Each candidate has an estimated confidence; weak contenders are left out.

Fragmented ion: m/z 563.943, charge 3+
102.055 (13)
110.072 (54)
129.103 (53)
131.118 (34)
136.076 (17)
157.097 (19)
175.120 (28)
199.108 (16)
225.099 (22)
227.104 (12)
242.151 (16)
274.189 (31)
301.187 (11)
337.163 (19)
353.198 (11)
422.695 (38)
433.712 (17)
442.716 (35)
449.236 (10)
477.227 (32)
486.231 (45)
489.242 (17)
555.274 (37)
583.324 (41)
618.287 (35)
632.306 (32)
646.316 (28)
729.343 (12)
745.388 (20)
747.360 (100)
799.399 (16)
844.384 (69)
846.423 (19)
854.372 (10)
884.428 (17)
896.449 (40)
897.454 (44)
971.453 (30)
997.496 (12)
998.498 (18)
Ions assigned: [(102.055, "immonium E"), (136.076, "immonium Y"), (175.120, "y1"), (422.695, "y7++"), (486.231, "b4-NH3"), (489.242, "y4"), (618.287, "y5"), (632.306, "b5"), (745.388, "b6"), (844.384, "y7")]
Putative IDs:
1) KPYNELTPEEQGER [90%]
Theoretical neutral mass: 1688.8006 Da; Bond coverage: 6 of 13; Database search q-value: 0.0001; Taxon: Saccharomyces cerevisiae
Another precursor seems to contribute: LQAQHLTPSEPNAGPK, charge 3, m/z 563.30; its peaks: b2 242.151, y3 301.187, y6 583.324, y8 799.399, y9 896.449, y10 997.496

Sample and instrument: The origin of the sample is Saccharomyces cerevisiae. Sample conditions: material: mitochondria; genotype: fmp40 deletion; method: Orbitrap Exploris 480, DDA positive mode. Enzymatic digestion was performed using trypsin. Ion dissociation was performed by HCD.